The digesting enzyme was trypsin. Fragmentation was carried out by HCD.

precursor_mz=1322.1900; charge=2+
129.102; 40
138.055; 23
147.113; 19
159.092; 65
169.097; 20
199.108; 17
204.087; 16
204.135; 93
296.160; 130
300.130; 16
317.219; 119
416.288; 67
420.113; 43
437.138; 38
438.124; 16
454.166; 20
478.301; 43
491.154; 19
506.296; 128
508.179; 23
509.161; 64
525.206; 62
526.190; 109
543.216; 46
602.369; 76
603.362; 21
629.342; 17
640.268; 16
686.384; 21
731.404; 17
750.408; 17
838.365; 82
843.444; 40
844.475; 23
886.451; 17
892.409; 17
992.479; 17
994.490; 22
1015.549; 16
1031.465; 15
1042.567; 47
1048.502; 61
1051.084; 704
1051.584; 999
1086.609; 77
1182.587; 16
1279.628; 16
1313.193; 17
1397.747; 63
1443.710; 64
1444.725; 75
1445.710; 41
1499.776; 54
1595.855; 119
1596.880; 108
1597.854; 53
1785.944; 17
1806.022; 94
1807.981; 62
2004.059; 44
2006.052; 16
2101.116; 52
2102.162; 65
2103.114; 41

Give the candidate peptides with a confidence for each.
NGQGDAPPTPLPTPVDLELEWVLGK (99%)

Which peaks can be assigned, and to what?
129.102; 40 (y1-H2O)
138.055; 23 (none)
147.113; 19 (y1)
159.092; 65 (Imm-W)
169.097; 20 (internal AP)
199.108; 17 (internal PT)
204.087; 16 (none)
204.135; 93 (y2)
296.160; 130 (internal PPT)
300.130; 16 (b3)
317.219; 119 (y3)
416.288; 67 (y4)
420.113; 43 (none)
437.138; 38 (none)
438.124; 16 (none)
454.166; 20 (b5-H2O)
478.301; 43 (none)
491.154; 19 (none)
506.296; 128 (internal PPTPL)
508.179; 23 (none)
509.161; 64 (none)
525.206; 62 (b6-H2O)
526.190; 109 (b6-NH3)
543.216; 46 (b6)
602.369; 76 (y5)
603.362; 21 (none)
629.342; 17 (none)
640.268; 16 (b7)
686.384; 21 (none)
731.404; 17 (y6)
750.408; 17 (none)
838.365; 82 (b9)
843.444; 40 (none)
844.475; 23 (none)
886.451; 17 (none)
892.409; 17 (none)
992.479; 17 (none)
994.490; 22 (none)
1015.549; 16 (none)
1031.465; 15 (b11-NH3)
1042.567; 47 (y19-NH3^2)
1048.502; 61 (b11)
1051.084; 704 (y19^2)
1051.584; 999 (y19^2 isotope)
1086.609; 77 (y9)
1182.587; 16 (none)
1279.628; 16 (none)
1313.193; 17 (parent-H2O^2)
1397.747; 63 (y12)
1443.710; 64 (none)
1444.725; 75 (none)
1445.710; 41 (none)
1499.776; 54 (none)
1595.855; 119 (y14)
1596.880; 108 (none)
1597.854; 53 (none)
1785.944; 17 (none)
1806.022; 94 (y16)
1807.981; 62 (none)
2004.059; 44 (none)
2006.052; 16 (none)
2101.116; 52 (y19)
2102.162; 65 (none)
2103.114; 41 (none)

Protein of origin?
Phosphoribosylformylglycinamidine synthase (PFAS, O15067), residues 611 to 635.